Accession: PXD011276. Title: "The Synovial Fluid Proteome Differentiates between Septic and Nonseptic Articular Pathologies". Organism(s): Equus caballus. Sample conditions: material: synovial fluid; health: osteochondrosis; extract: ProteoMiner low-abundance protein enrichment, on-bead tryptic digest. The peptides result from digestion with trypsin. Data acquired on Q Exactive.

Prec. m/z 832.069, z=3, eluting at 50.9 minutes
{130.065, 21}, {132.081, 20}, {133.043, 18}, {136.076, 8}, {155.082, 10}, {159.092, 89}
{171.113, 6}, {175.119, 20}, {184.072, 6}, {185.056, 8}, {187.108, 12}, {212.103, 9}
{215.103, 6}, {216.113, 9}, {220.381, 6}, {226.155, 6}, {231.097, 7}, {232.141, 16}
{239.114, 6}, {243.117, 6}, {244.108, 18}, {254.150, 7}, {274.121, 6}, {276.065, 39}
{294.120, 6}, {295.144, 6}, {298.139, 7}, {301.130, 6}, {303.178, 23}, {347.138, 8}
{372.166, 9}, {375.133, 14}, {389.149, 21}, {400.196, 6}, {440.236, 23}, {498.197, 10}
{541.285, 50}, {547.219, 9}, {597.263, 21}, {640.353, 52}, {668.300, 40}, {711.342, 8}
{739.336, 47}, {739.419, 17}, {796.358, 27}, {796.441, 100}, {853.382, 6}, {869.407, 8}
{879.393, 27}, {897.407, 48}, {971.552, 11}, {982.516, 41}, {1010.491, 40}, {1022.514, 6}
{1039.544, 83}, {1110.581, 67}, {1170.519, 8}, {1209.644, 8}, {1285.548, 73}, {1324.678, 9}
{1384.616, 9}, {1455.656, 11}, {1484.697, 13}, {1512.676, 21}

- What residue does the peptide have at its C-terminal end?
  R (arginine).

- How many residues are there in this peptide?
  Residue count: 24.

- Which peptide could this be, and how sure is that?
  [Gln->pyro-Glu]-QDRDVAAGTLC[Carbamidomethyl]DVAGWGVVTHAGR, 0.99

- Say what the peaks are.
  796.44,y8+
159.09,immonium W
1039.54,y10+
1285.55,b12+
1110.58,y11+
640.35,y6+
541.29,y5+
897.41,b9+
739.34,b7+
982.52,y9+
1010.49,b10+
668.30,b6+
276.07,C[Carbamidomethyl]D internal
796.36,b8+
879.39,b9-H2O+
440.24,y4+
303.18,y3+
1512.68,b15+
597.26,b5+
389.15,LC[Carbamidomethyl]D internal
175.12,y1+
244.11,GW internal
133.04,immonium C(cam)
739.42,y7+
232.14,y2+
375.13,C[Carbamidomethyl]DV internal
1484.70,y14+
187.11,DV-CO internal
1455.66,b14+
498.20,b4+
1384.62,b13+
216.11,GW-CO internal
1324.68,y13+
372.17,AGWG internal
711.34,a7+
1209.64,y12+
869.41,a9+
1170.52,b11+
274.12,LC[Carbamidomethyl] internal
215.10,DV internal
171.11,VA internal
301.13,GWG internal
400.20,GWGV internal
239.11,TH internal
1022.51,y10-NH3+

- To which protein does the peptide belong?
  Complement factor D (A0A3Q2LBP6), residues 298 to 321.

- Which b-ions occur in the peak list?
  b4, b5, b6, b7, b8, b9, b10, b11, b12, b13, b14 and b15.

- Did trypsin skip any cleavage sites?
  The missed-cleavage count is 1, with no cut after R3.

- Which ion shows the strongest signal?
  That's y8+ at m/z 796.441, in other words the last 8 residues (GVVTHAGR), charge 1+.